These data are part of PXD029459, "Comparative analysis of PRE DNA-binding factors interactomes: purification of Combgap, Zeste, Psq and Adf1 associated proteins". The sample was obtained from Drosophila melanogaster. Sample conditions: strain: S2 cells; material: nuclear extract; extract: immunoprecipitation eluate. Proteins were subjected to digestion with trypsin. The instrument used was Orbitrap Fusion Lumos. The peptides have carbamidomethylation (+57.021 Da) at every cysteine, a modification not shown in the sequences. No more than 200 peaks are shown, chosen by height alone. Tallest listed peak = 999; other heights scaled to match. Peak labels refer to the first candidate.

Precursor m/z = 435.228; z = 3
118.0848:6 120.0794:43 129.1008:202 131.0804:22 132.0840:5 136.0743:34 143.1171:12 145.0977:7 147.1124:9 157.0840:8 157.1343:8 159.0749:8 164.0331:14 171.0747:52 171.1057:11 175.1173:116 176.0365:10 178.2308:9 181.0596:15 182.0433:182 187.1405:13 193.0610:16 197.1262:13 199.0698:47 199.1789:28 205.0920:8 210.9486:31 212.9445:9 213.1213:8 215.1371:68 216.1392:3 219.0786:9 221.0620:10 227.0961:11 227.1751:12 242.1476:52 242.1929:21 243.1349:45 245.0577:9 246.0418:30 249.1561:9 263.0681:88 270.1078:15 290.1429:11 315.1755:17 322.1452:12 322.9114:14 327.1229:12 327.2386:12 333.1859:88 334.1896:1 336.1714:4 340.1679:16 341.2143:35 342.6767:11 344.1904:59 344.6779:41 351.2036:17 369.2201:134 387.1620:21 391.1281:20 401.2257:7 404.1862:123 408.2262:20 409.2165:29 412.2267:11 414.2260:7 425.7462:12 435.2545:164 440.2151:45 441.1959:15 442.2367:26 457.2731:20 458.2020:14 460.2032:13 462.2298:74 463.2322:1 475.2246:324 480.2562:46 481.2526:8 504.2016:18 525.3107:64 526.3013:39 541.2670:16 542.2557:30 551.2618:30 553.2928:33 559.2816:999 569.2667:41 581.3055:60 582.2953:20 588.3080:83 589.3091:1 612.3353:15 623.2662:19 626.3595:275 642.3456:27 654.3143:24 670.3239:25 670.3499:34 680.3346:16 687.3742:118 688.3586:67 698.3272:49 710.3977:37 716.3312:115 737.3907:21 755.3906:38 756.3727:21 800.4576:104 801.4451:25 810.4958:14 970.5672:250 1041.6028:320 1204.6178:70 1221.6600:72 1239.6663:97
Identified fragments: SA-CO internal = 131.08, SA-CO internal 13C = 132.08, SA internal = 159.07, y1 = 175.12, b2-CH4SO = 199.07, LL-CO internal = 199.18, M(+15.99)A internal = 219.08, LL internal = 227.18, AGL internal = 242.15, b2-H2O = 245.06, b2 = 263.07, b3-CH4SO = 270.11, y3-H2O = 315.18, y3 = 333.19, y3 13C = 334.19, y6^2 = 344.19, b4 = 391.13, y8^2 = 457.27, y4 = 462.23, y4 13C = 463.23, b5 = 504.20, y5-H2O = 541.27, y5-NH3 = 542.26, b6-CH4SO = 553.29, y5 = 559.28, y6-NH3 = 670.35, y6 = 687.37, y7 = 800.46, y9 = 970.57, y10 = 1041.60
Candidate sequences:
- DM(+15.99)AGLLKPESAR [0.99]
Modifications: oxidation on M2
Chemical formula: C54H94N16O19S
Share of listed intensity explained: 43%
Neutral mass: 1302.662 Da
Residues the ladder does not order: D1-M2, S10-A11
Probably co-isolated: TTHTAGFLANDR, charge 3, m/z 435.22; its peaks: y2 = 290.14, y3 = 404.19, y4 = 475.22, b6 = 569.27, y5 = 588.31, b7 = 716.33